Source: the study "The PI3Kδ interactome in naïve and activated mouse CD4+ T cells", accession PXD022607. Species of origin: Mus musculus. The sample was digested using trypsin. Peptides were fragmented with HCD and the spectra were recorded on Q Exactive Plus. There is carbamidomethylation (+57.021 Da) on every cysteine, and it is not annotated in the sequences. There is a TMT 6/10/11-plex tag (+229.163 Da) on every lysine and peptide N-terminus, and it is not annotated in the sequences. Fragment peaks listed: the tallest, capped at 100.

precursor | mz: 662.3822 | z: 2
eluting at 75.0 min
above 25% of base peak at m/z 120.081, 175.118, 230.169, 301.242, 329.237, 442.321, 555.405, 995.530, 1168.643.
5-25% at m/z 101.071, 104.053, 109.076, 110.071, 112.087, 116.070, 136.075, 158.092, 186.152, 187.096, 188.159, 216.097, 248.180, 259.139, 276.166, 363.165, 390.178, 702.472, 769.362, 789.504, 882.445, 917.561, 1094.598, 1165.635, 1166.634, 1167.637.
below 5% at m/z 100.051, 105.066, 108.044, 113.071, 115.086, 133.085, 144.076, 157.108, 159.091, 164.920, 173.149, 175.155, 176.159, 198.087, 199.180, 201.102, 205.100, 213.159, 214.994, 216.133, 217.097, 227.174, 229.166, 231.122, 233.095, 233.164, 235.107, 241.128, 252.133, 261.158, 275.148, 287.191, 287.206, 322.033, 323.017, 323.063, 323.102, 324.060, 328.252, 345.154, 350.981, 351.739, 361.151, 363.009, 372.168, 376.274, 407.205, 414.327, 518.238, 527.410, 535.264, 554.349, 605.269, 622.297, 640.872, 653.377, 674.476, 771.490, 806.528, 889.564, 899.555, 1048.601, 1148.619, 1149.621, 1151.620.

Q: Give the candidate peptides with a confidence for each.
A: VLIFSQMTR (confidence 0.99)

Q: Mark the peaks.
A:
- immonium Q, 101.071
- immonium M, 104.053
- immonium R-NH3, 112.087
- immonium F, 120.081
- y1-H2O, 157.108
- y1-NH3, 158.092
- y1, 175.118
- int(SQ-H2O), 198.087
- int(LI-CO), 199.180
- int(MT-CO), 205.100
- int(SQ), 216.097
- int(FS-H2O), 217.097
- int(LI), 227.174
- tag ion, 230.169
- int(MT), 233.095
- int(IF-CO), 233.164
- int(FS), 235.107
- y2-NH3, 259.139
- int(IF), 261.158
- y2, 276.166
- a1, 301.242
- b1, 329.237
- int(FSQ-H2O), 345.154
- int(QMT), 361.151
- int(FSQ), 363.165
- y3-NH3, 390.178
- y3, 407.205
- a2, 414.327
- b2, 442.321
- y4-NH3, 518.238
- a3, 527.410
- y4, 535.264
- b3, 555.405
- y5-NH3, 605.269
- y5, 622.297
- p-H2O++, 653.377
- a4, 674.476
- b4, 702.472
- y6, 769.362
- b5-H2O, 771.490
- b5, 789.504
- y7, 882.445
- a6, 889.564
- b6-H2O, 899.555
- b6, 917.561
- y8, 995.530
- b7, 1048.601